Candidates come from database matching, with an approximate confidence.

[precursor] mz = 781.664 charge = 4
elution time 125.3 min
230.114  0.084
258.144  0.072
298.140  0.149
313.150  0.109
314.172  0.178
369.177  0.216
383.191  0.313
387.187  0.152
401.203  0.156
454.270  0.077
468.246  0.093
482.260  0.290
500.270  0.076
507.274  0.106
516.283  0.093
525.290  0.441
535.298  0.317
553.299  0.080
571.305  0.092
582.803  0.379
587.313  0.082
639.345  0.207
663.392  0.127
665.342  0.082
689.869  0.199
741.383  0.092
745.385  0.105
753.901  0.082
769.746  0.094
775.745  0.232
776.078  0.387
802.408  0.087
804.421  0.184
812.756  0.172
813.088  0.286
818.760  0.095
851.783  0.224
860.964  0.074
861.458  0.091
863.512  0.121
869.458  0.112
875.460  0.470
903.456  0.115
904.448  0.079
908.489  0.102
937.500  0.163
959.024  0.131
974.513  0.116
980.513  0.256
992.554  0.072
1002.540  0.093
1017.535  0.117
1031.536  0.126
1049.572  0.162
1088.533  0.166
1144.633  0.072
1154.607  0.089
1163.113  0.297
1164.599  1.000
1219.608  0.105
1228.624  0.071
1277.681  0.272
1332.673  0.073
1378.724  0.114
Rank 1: AIESVAVEPSHSPVITQTIN[Deamidated]GETVKPGPHK [near certain, 99%]
Monoisotopic mass: 3122.6248 Da; Explained intensity: 73%; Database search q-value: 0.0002; Residues whose order the peaks leave open: A1-E3, P9-H11, P13-V14, T23-V24, P26-K30
Fragment matches: 535.298: y(5) | 663.392: y(6) +K | 863.512: y(8) +TV | 992.554: y(9) +E | 1049.572: y(10) +G | 525.290: y(10)++ | 1164.599: y(11) +N[Deamidated] | 582.803: y(11)++ | 1277.681: y(12) +I | 639.345: y(12)++ | 1378.724: y(13) +T | 689.869: y(13)++ | 753.901: y(14)++ +Q | 804.421: y(15)++ +T | 860.964: y(16)++ +I | 959.024: y(18)++ +PV | 1002.540: y(19)++ +S | 1163.113: y(22)++ +PSH | 775.745: y(22)+++ | 818.760: y(23)+++ +E | 851.783: y(24)+++ +V | 875.460: y(25)+++ +A | 908.489: y(26)+++ +V | 937.500: y(27)+++ +S | 314.172: b(3) +AIE | 401.203: b(4) +S | 500.270: b(5) +V | 571.305: b(6) +A | 980.513: b(19)++ | 516.283: y(10)-H2O++ | 745.385: y(14)-NH3++ | 1154.607: y(22)-NH3++ | 383.191: b(4)-H2O | 482.260: b(5)-H2O | 553.299: b(6)-H2O | 230.114: int TQ | 258.144: int SVA | 387.187: int ESVA | 776.078: y(22)+++ 13C

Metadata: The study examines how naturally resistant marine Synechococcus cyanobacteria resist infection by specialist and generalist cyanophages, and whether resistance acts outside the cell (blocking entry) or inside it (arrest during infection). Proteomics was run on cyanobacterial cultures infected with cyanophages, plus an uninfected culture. Sample conditions: organism: Synechococcus; treatment: uninfected. The sample was digested using trypsin. Fragmentation by HCD; spectra measured on Q Exactive.